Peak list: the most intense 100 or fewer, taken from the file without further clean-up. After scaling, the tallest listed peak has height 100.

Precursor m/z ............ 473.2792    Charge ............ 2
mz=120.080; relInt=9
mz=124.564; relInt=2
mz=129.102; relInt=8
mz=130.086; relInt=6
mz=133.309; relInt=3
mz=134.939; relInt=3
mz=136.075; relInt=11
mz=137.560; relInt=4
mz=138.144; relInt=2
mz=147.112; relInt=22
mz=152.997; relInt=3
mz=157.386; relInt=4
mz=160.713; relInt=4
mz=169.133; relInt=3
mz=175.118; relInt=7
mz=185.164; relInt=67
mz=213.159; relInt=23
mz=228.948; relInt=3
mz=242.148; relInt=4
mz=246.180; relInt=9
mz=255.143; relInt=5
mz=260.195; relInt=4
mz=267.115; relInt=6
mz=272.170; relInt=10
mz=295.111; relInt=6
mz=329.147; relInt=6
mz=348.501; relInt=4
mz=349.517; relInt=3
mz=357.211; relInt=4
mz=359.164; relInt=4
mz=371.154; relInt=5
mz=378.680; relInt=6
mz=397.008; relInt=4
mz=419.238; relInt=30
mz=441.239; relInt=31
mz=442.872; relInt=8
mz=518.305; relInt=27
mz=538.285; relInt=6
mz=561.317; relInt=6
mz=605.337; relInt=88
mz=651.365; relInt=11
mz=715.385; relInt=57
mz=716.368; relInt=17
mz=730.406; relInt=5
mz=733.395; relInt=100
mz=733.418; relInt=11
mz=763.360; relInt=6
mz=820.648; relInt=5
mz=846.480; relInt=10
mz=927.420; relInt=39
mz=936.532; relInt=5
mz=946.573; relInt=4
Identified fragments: y1 175.118, y2 272.170, y3 419.238, y4 518.305, y5 605.337, y6 733.395, y7 846.480, b2 213.159, y2-NH3 255.143, y6-H2O 715.385, y6-NH3 716.368, a2 185.164, LQ internal 242.148, imm(F) 120.080
Hits: {"VLQSVFPR": "confident"}
Modifications: none | Calculated monoisotopic mass: 944.5444 Da | Precursor mass error: -0.5 ppm | Intensity explained: 62% | Bond coverage: 7 of 7 | Observed mass: 944.544 Da | Stretches of unproven order: none

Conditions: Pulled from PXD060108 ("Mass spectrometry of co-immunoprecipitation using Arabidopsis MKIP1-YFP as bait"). The sample under study is from Arabidopsis thaliana. Sample conditions: strain: Col-0; extract: anti-YFP co-immunoprecipitate. Proteins were digested with trypsin. Analysis was carried out on Q Exactive. Fragments with a clear isotope pattern were recalculated as singly charged ions.